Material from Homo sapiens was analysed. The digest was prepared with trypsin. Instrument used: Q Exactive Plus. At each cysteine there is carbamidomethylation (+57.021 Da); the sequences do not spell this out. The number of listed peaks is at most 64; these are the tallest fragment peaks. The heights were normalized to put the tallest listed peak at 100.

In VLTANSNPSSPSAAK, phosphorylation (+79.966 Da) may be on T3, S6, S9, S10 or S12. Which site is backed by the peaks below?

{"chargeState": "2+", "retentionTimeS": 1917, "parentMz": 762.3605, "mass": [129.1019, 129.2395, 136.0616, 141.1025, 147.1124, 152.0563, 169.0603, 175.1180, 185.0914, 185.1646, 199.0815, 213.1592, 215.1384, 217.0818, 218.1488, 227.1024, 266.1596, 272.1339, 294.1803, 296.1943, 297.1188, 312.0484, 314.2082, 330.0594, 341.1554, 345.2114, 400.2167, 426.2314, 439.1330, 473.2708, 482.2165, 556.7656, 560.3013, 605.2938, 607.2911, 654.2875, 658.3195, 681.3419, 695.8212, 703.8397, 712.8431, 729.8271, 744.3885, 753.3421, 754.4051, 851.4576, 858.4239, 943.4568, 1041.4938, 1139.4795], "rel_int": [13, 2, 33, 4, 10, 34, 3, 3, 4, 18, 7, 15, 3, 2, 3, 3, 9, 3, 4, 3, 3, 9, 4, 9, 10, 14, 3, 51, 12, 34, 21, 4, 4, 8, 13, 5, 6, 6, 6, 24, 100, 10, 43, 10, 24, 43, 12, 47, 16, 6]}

On the basis of b3 at 314.2082 and y11 at 1139.4795, the site that fits is S6, not T3. Take y8 at 744.3885 and y9 at 858.4239: this evidence fits S6 and not S9. Judged by y6 at 560.3013, y8 at 744.3885 and y9 at 858.4239, the fit is to S6 and not to S10. The modification is placed on S6, which gives VLTANS[Phospho]NPSSPSAAK.

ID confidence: very high, 99%
Marked peaks:
y8 744.3885
y5 473.2708
a2 185.1646
y11-H3PO4 1041.4938
b2 213.1592
y13-H3PO4²⁺ 607.2911
y1-H2O 129.1019
y9 858.4239
y1 147.1124
precursor-H2O²⁺ 753.3421
y11 1139.4795
b3 314.2082
y12-H3PO4²⁺ 556.7656
y6 560.3013
b3-H2O 296.1943
y2 218.1488
internal LTAN 400.2167